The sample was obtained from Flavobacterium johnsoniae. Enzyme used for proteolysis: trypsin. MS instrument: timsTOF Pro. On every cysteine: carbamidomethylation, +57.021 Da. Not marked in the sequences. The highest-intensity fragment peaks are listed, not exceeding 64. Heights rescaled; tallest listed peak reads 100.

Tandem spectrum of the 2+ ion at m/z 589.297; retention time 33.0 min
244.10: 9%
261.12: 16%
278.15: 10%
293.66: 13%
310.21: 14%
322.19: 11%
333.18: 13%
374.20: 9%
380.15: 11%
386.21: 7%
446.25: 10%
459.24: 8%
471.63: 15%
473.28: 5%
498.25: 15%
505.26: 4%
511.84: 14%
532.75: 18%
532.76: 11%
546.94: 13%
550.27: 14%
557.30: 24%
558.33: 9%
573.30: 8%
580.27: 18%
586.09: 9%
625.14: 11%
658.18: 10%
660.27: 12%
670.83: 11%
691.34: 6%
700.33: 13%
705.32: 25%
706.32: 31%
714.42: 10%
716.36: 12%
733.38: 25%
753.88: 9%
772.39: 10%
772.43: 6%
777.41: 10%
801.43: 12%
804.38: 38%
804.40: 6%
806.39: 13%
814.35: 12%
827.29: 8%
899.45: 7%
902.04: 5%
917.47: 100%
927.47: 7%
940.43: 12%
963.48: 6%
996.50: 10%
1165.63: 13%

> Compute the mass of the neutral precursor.
It comes to 1176.579 Da, via (m/z − 1.00728) × 2.

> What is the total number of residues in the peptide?
10 residues long.

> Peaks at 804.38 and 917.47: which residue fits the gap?
Observed difference: 113.09. Matching residue: leucine or isoleucine (L/I). Residue mass: 113.08.

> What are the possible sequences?
IM(ox)IVDEQTGR, 0.99

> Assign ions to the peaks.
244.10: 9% unassigned
261.12: 16% b2
278.15: 10% unassigned
293.66: 13% unassigned
310.21: 14% b3-CH4SO
322.19: 11% unassigned
333.18: 13% y3
374.20: 9% unassigned
380.15: 11% unassigned
386.21: 7% unassigned
446.25: 10% unassigned
459.24: 8% y8 2+
471.63: 15% unassigned
473.28: 5% b4
498.25: 15% unassigned
505.26: 4% unassigned
511.84: 14% unassigned
532.75: 18% unassigned
532.76: 11% y9 2+
546.94: 13% unassigned
550.27: 14% unassigned
557.30: 24% unassigned
558.33: 9% unassigned
573.30: 8% unassigned
580.27: 18% unassigned
586.09: 9% unassigned
625.14: 11% unassigned
658.18: 10% unassigned
660.27: 12% unassigned
670.83: 11% unassigned
691.34: 6% unassigned
700.33: 13% unassigned
705.32: 25% y6
706.32: 31% unassigned
714.42: 10% unassigned
716.36: 12% unassigned
733.38: 25% unassigned
753.88: 9% unassigned
772.39: 10% unassigned
772.43: 6% unassigned
777.41: 10% unassigned
801.43: 12% unassigned
804.38: 38% y7
804.40: 6% unassigned
806.39: 13% unassigned
814.35: 12% unassigned
827.29: 8% unassigned
899.45: 7% y8-H2O
902.04: 5% unassigned
917.47: 100% y8
927.47: 7% unassigned
940.43: 12% unassigned
963.48: 6% unassigned
996.50: 10% unassigned
1165.63: 13% unassigned

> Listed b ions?
b2 and b4.

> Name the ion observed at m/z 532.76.
The peak at m/z 532.76 is the ion y9 2+, which here means the last 9 residues (MIVDEQTGR), charge 2+.

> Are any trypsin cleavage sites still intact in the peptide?
Zero.